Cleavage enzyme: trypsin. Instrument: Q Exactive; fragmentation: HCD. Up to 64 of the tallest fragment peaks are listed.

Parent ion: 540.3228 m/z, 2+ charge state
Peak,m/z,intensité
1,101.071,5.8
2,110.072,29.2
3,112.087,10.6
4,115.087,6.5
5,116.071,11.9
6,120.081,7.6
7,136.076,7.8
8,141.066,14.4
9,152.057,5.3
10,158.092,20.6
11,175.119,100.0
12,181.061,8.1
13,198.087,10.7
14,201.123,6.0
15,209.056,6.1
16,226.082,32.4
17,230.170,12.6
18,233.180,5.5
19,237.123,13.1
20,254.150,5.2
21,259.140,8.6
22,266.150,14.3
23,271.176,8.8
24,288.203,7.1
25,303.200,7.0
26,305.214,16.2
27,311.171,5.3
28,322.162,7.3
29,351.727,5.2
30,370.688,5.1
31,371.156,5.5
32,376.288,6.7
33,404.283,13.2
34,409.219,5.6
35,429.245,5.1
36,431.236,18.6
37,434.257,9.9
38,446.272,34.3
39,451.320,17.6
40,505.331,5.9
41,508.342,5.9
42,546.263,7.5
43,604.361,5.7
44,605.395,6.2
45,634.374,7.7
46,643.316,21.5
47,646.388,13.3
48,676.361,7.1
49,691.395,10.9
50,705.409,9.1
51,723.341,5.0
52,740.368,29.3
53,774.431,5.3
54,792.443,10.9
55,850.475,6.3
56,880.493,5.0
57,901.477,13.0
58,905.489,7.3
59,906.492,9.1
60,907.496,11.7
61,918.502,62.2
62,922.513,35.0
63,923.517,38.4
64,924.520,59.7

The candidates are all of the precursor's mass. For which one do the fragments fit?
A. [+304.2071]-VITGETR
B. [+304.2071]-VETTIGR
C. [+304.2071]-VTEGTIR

C.

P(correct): 98%
Assignments: 175.119 = y1+ | 446.272 = y4+ | 158.092 = y1-NH3+ | 305.214 = tag ion | 404.283 = b1+ | 691.395 = b4+ | 792.443 = b5+ | 112.087 = R-NH3 immonium | 271.176 = y2-NH3+ | 634.374 = b3+ | 676.361 = y6+ | 288.203 = y2+ | 376.288 = a1+ | 505.331 = b2+ | 774.431 = b5-H2O+ | 429.245 = y4-NH3+